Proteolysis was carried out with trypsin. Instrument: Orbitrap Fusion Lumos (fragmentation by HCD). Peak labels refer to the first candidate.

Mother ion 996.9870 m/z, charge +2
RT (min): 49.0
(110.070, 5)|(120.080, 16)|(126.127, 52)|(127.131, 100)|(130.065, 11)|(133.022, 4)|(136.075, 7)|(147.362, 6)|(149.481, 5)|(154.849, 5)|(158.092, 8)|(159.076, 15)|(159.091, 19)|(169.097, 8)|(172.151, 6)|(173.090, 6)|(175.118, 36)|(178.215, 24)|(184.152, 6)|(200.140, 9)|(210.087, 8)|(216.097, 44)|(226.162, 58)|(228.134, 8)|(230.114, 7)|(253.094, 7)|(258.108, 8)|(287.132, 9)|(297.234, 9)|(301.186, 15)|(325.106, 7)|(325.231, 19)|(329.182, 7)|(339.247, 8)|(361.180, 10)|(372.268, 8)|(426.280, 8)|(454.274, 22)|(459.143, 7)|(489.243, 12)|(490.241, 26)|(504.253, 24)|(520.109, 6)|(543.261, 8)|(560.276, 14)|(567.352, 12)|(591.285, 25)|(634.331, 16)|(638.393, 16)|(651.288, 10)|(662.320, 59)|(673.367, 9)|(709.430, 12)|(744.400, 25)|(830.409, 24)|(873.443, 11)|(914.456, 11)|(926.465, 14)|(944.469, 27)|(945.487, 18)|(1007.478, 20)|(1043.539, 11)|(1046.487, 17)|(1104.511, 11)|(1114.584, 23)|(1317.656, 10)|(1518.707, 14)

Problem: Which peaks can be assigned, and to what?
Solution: 175.12 (y1 +R) | 361.18 (y3 +GE) | 489.24 (y5 +GA) | 560.28 (y6 +A) | 673.37 (y7 +L) | 744.40 (y8 +A) | 873.44 (y9 +E) | 944.47 (y10 +A) | 1043.54 (y11 +V) | 1114.58 (y12 +A) | 159.08 (b2 +TG) | 216.10 (b3 +G) | 329.18 (b4 +L) | 158.09 (y1-NH3) | 287.13 (y2-NH3) | 543.26 (y6-NH3) | 926.47 (y10-H2O) | 301.19 (a4) | 228.13 (internal GGL) | 258.11 (internal AGE) | 120.08 (imm F)

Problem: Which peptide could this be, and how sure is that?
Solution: TGGLFSNSDAVAEALAGAGER
Certainty: firm, 99%
Alternative assignments: none found

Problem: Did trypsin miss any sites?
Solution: None.